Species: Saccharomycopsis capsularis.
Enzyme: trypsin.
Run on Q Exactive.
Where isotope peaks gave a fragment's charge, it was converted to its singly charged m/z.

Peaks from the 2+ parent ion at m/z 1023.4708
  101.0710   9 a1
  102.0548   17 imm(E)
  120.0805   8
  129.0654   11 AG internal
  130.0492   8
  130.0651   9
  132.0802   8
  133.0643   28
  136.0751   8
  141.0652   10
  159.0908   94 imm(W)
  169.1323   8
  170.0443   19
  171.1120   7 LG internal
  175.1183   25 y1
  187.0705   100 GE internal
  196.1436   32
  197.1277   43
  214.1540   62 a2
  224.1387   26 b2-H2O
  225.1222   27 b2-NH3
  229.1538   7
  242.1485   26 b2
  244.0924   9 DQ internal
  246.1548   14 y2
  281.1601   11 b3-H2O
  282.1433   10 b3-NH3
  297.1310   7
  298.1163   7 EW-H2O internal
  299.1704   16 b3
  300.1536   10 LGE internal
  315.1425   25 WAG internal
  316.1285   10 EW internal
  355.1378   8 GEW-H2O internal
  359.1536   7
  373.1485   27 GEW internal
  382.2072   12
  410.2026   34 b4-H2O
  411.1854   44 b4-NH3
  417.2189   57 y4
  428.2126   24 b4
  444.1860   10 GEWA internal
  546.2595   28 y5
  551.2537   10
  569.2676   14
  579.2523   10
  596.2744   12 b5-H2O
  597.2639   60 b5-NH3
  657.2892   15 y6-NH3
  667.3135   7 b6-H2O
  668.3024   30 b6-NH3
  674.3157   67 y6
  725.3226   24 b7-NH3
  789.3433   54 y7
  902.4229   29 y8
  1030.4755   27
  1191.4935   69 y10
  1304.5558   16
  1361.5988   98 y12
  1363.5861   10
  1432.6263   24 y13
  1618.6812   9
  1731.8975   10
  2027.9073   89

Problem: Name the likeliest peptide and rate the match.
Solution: QLGEWAGLC[Carbamidomethyl]Q[Deamidated]LDQEGNAR [0.99]

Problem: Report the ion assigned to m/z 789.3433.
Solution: It is y7 at m/z 789.3433: the last 7 residues (DQEGNAR), charge 1+.

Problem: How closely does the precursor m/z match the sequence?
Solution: Theoretical m/z 1023.4709; mass error -0.1 ppm.

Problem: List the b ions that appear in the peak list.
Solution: b2, b3 and b4.